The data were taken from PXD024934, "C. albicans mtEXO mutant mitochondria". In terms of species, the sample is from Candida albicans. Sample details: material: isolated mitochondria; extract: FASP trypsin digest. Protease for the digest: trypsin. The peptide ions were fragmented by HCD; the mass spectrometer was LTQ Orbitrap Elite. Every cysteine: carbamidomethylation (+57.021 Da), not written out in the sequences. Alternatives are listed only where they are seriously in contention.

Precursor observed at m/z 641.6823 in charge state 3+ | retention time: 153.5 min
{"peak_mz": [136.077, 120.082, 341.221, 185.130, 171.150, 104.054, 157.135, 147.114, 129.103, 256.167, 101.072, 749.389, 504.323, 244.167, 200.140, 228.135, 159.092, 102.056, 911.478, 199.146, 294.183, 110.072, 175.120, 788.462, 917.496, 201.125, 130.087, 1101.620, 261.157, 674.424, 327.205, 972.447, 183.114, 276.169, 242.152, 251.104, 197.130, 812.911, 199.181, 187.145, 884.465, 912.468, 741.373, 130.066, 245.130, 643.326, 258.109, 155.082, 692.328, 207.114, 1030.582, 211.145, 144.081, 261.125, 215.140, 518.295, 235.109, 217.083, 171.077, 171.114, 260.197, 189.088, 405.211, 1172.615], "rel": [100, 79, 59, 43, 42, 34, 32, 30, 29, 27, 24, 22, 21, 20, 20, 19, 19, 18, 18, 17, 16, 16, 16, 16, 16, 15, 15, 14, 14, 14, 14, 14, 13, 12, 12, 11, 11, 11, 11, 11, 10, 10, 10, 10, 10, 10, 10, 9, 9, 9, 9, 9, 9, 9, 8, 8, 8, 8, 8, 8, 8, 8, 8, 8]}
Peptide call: VVQVPTTLLAMVDSSVGGK, carrying a sodium ion in place of a proton (+21.982 Da) at an undetermined site
Certainty: toss-up
Measured neutral mass: 1922.025 Da
Fragment annotation: 101.07 (imm. Q); 104.05 (imm. M); 129.10 (y1-H2O); 130.09 (y1-NH3); 147.11 (y1); 171.15 (a2); 199.15 (b2); 261.16 (y3); 327.21 (b3); 749.39 (y15(2+)); 972.45 (y10)